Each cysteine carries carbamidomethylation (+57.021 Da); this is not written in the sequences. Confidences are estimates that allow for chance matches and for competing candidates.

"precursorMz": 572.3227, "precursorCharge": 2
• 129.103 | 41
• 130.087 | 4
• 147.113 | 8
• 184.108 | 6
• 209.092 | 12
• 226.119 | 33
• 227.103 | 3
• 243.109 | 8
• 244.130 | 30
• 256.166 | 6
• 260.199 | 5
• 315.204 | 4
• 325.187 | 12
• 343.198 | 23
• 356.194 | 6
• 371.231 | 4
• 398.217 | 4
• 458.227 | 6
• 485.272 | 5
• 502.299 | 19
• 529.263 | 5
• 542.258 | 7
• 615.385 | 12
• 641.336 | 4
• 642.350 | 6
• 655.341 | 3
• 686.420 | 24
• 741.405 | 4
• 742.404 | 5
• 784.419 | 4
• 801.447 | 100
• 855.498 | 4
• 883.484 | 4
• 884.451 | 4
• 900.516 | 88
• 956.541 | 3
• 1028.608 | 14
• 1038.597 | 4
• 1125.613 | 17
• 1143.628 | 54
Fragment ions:
147.113: y1 +K
260.199: y2 +I
502.299: y4 +NQ
615.385: y5 +I
686.420: y6 +A
801.447: y7 +D
900.516: y8 +V
1028.608: y9 +K
244.130: b2 +DK
343.198: b3 +V
458.227: b4 +D
529.263: b5 +A
642.350: b6 +I
884.451: b8 +NQ
129.103: y1-H2O
130.087: y1-NH3
371.231: y3-NH3
485.272: y4-NH3
784.419: y7-NH3
883.484: y8-NH3
226.119: b2-H2O
227.103: b2-NH3
325.187: b3-H2O
315.204: a3
243.109: int NQ
356.194: int INQ
Possible identities:
1. DKVDAINQIK, probability 0.99
Modified residues: none; Chemical formula: C49H86N14O17; Calculated monoisotopic mass: 1142.6295 Da; Precursor mass error: +1.1 ppm; Backbone bonds with an ion: 8 of 9; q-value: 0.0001; Taxon: Trichoplusia ni; Measured neutral mass: 1142.631 Da

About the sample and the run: Species in the dataset: Spodoptera frugiperda and Trichoplusia ni. The proteins had been digested by trypsin. Multiply charged fragments may be listed at their singly charged m/z, since the data were charge-deconvoluted.